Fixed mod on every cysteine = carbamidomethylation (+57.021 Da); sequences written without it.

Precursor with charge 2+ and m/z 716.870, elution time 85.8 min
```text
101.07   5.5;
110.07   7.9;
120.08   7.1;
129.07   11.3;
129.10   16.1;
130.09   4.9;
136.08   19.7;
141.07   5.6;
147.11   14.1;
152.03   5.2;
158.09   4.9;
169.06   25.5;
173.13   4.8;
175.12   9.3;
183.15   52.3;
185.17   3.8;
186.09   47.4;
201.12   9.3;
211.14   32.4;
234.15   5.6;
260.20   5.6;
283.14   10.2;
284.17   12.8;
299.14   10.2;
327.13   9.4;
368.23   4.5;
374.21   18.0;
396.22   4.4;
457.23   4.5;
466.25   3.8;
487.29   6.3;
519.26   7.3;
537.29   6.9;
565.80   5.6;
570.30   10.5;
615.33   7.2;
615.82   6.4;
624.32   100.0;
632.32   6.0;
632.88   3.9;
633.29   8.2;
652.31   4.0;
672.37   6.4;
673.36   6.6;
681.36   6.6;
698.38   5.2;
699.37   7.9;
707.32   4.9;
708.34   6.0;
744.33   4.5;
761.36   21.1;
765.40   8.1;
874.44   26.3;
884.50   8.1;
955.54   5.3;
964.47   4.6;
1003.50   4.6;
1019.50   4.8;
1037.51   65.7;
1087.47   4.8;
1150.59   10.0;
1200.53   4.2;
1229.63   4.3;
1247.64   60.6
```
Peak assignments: y10 2+ (624.32), y8 (1037.51), y10 (1247.64), int. PI-CO (183.15), b2 (186.09), int. PI (211.14), y7 (874.44), b2-NH3 (169.06), y6 (761.36), imm. Y (136.08), int. PIY (374.21), y1-H2O (129.10), y1 (147.11), y2 (284.17), b3 (283.14), y9 (1150.59), imm. H (110.07), y8 2+ (519.26), imm. F (120.08), y10-NH3 2+ (615.82), b6 (672.37), int. PIYI (487.29), imm. Q (101.07), y1-NH3 (130.09), a2 (158.09), y8-H2O (1019.50), y6-NH3 (744.33), a4 (368.23), b4 (396.22), y10-H2O (1229.63)
Possible peptides: {"GQPIYIQFSN(deam)HK": 0.55, "GQPIYIQ(deam)FSNHK": 0.40}
Too few site-determining ions to place the modification firmly.
Observed mass: 1431.725 Da

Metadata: The sample was sourced from Homo sapiens. Conditions of this sample: material: glioblastoma cell line cells. The peptide ions were fragmented by HCD.